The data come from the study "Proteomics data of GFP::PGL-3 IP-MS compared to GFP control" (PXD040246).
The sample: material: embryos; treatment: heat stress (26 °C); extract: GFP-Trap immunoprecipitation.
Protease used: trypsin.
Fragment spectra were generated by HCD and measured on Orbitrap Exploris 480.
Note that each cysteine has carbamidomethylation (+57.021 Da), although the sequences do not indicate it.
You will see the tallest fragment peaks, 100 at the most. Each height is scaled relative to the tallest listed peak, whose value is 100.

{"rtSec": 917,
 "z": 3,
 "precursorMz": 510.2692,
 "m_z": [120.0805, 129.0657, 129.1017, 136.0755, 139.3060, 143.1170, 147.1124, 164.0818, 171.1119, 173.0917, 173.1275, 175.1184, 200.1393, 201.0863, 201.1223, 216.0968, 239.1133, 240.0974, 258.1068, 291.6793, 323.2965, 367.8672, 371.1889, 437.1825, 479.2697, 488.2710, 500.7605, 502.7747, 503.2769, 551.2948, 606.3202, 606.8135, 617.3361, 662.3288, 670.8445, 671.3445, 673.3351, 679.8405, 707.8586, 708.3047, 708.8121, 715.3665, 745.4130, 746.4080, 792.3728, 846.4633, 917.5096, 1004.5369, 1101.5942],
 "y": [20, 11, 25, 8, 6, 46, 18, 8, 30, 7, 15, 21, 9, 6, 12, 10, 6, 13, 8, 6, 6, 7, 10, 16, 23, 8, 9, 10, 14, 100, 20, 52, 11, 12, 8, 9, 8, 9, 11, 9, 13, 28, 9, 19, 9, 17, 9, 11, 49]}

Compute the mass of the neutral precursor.
M = (m/z − 1.00728) × 3 = 1527.786 Da.

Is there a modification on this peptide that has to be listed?
No.

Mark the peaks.
175.1184 y1 | 617.3361 y5 | 745.4130 y6 | 846.4633 y7 | 917.5096 y8 | 1004.5369 y9 | 502.7747 y9^2 | 1101.5942 y10 | 551.2948 y10^2 | 679.8405 y12^2 | 715.3665 y13^2 | 171.1119 b2 | 606.3202 y11-H2O^2 | 606.8135 y11-NH3^2 | 670.8445 y12-H2O^2 | 671.3445 y12-NH3^2 | 143.1170 a2 | 173.0917 internal AT | 201.0863 internal AE | 240.0974 internal EQ-H2O | 258.1068 internal EQ

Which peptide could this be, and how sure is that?
VAEQPSATKEELAR, confident, 99%

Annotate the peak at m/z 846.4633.
The peak at m/z 846.4633 is assigned to y7, which represents the last 7 residues (TKEELAR), charge 1+.

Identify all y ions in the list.
y1, y5, y6, y7, y8, y9, y10, y12 and y13.

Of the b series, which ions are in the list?
b2.

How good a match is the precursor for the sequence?
Since the calculated m/z is 510.2704, the error works out to -2.3 ppm.